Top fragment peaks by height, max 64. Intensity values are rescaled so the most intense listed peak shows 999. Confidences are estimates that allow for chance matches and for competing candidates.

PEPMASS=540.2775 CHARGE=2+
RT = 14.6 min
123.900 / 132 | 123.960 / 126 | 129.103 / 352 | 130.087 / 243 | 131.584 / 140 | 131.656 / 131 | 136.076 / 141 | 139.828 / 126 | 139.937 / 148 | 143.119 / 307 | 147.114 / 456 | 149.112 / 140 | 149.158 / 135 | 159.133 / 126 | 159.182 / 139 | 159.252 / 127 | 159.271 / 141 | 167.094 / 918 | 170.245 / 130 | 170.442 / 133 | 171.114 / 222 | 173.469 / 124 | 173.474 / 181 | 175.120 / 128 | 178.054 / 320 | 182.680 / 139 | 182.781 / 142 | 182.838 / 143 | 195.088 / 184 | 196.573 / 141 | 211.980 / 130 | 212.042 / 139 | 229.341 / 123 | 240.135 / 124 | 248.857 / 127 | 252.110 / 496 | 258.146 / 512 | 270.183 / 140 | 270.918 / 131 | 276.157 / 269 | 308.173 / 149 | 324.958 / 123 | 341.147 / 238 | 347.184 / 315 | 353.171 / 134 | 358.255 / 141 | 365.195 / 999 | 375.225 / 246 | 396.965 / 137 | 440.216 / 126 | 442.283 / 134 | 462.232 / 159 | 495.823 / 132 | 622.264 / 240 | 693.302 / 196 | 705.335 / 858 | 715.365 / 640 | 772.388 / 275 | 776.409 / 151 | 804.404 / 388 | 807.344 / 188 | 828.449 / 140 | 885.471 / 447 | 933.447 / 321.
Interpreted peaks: y1 +K 147.11; y2 +E 276.16; y3 +V 375.23; y6 +PQD 715.37; y7 +I 828.45; y8 +G 885.47; b2 +H(+57.02)G 252.11; b3 +I 365.20; b6 +PQD 705.34; b6^2 353.17; b7 +V 804.40; b8 +E 933.45; y1-H2O 129.10; y1-NH3 130.09; y2-H2O 258.15; b3-H2O 347.18; a1 167.09; a7 776.41; int(GI-CO) 143.12; int(GI) 171.11; int(PQD) 341.15; int(PQDV) 440.22
Leading candidate: H(+57.02)GIPQDVEK (confidence 60%) or (+57.02)-HGIPQDVEK (confidence 30%)
Source protein: 5-methyltetrahydrofolate:corrinoid/iron-sulfur protein co-methyltransferase (acsE, Q1PYX7); Position in protein: 127-135; Neutral mass: 1078.540 Da

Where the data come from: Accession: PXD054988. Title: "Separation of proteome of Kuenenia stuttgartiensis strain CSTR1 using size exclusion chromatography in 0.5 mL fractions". The sample comes from Candidatus Kuenenia stuttgartensis. French press lysis, SEC (Superdex 200, 100 mM ammonium bicarbonate), GAPDH internal standard, DTT/IAA, trypsin digestion, C18 desalting, nano-LC-MS/MS on Orbitrap Fusion, 60 min gradient. The digesting enzyme was trypsin. Instrument: Orbitrap Fusion; fragmentation: HCD.